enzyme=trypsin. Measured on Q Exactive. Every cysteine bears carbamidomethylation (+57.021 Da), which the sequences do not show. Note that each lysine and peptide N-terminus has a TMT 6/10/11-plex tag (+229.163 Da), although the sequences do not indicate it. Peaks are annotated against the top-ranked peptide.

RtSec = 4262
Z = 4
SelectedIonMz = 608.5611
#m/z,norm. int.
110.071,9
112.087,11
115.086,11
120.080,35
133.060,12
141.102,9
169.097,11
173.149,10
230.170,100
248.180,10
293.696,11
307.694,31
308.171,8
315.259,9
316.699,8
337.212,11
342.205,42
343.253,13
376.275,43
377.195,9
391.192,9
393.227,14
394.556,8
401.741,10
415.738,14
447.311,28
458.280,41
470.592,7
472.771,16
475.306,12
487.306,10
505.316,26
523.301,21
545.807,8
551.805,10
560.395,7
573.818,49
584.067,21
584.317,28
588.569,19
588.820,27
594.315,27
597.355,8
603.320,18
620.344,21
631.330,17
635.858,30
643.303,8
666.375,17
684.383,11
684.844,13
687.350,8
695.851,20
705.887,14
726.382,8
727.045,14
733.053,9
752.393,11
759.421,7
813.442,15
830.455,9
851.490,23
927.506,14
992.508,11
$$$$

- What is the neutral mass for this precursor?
  Neutral mass = 4 × (m/z − 1.00728) = 2430.215 Da.

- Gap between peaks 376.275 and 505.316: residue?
  Delta = 129.041; match: glutamate (E) (residue mass 129.043).

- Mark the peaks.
  112.087,imm R-NH3
120.080,imm F
141.102,internal PA-CO
169.097,internal PA
230.170,whole tag
307.694,b3++
315.259,a1+
342.205,b4-H3PO4++
343.253,b1+
376.275,y1+
391.192,b4++
415.738,b5-H3PO4++
458.280,b2+
472.771,y6++
487.306,y2-H2O+
505.316,y2+
573.818,y8++
584.067,parent-H3PO4++++
584.317,parent-H3PO4++++ isotope
594.315,b8-H3PO4++
597.355,b3-NH3+
603.320,y3-NH3+
620.344,y3+
631.330,y9++
643.303,b8++
695.851,y10++
752.393,y11++
759.421,y4-NH3+
830.455,y5-NH3+
927.506,y6-NH3+

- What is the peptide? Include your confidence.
  LDRS(+79.97)FLEDTTPARDEK
Chance of being right: 99%